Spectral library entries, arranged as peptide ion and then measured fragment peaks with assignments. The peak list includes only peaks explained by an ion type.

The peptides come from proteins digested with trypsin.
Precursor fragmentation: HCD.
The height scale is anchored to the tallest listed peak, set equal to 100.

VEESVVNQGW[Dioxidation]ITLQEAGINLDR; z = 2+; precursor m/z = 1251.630
[175.119, 36] = y1,
[201.123, 14] = a2,
[229.119, 46] = b2,
[243.110, 11] = internal-NQ,
[259.094, 11] = internal-EE,
[290.147, 14] = y2,
[358.161, 24] = b3,
[403.229, 9] = y3,
[427.183, 56] = b4-H2O,
[445.194, 35] = b4,
[500.239, 6] = y4-NH3,
[516.266, 19] = a5,
[517.274, 71] = y4,
[518.195, 9] = internal-NQGW[Dioxidation],
[526.252, 41] = b5-H2O,
[544.260, 29] = b5,
[625.320, 6] = b6-H2O,
[630.357, 10] = y5,
[643.327, 11] = b6,
[687.382, 49] = y6,
[758.413, 46] = y7,
[869.459, 7] = y8-H2O,
[885.441, 9] = b8,
[887.458, 49] = y8,
[1015.518, 51] = y9,
[1128.596, 43] = y10,
[1160.509, 7] = b10,
[1212.617, 7] = y11-NH3,
[1229.647, 95] = y11,
[1342.724, 22] = y12,
[1543.764, 20] = y13-NH3,
[1560.788, 16] = y13,
[1617.833, 100] = y14,
[1728.846, 16] = y15-NH3,
[1745.896, 32] = y15,
[1842.887, 18] = y16-NH3,
[1859.923, 96] = y16,
[1941.975, 11] = y17-NH3,
[1958.987, 53] = y17
Est. probability: 0.90

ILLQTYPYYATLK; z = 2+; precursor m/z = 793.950
[199.181, 87] = a2,
[215.139, 6] = internal-TL,
[227.176, 91] = b2,
[230.116, 8] = internal-QT,
[233.130, 6] = internal-YP-CO,
[242.150, 30] = internal-LQ,
[260.197, 7] = y2,
[261.125, 6] = internal-YP,
[325.187, 11] = internal-LQT-H2O,
[340.261, 6] = b3,
[343.199, 11] = internal-LQT,
[361.245, 6] = y3,
[432.285, 11] = y4,
[495.226, 11] = internal-PYYA,
[595.354, 11] = y5,
[615.318, 14] = y10-H2O^2,
[709.358, 5] = internal-PYYATL,
[758.421, 10] = y6,
[855.464, 100] = y7,
[1018.521, 41] = y8,
[1101.560, 7] = y9-H2O,
[1119.574, 46] = y9,
[1230.624, 23] = y10-NH3,
[1247.644, 20] = y10,
[1360.733, 16] = y11
Est. probability: 0.99

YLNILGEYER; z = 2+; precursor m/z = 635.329
[136.076, 100] = imm. Y,
[175.119, 19] = y1,
[200.139, 27] = internal-LN-CO,
[228.135, 19] = internal-LN,
[249.160, 66] = a2,
[277.155, 30] = b2,
[341.219, 7] = internal-LNI,
[391.196, 39] = b3,
[467.224, 11] = y3,
[596.268, 6] = y4,
[653.290, 68] = y5,
[766.375, 74] = y6,
[879.457, 22] = y7,
[993.503, 66] = y8,
[1106.578, 7] = y9
Est. probability: 0.99